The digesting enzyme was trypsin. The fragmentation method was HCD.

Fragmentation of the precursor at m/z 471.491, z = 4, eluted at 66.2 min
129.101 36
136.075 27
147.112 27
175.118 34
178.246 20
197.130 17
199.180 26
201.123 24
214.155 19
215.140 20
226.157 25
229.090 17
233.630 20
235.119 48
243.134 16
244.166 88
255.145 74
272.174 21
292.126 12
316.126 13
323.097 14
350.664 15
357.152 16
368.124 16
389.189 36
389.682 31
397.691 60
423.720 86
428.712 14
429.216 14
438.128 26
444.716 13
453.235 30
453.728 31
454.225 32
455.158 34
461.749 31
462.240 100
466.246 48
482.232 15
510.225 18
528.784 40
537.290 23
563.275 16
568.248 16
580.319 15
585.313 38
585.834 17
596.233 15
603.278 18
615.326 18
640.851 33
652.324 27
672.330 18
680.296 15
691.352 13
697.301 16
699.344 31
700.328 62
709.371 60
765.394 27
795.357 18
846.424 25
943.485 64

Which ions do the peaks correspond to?
147.112 y1+ | 244.166 y2+ | 580.319 y5+ | 709.371 y6+ | 846.424 y7+ | 423.720 y7++ | 943.485 y8+ | 528.784 y9++ | 229.090 b2+ | 357.152 b3+ | 652.324 b11++ | 129.101 y1-H2O+ | 226.157 y2-H2O+ | 691.352 y6-H2O+ | 640.851 y11-H2O++ | 455.158 b4-NH3+

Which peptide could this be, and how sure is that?
NNQDLELLPHEQAHPK
Conf.: 99%

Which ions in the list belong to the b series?
b2, b3 and b11.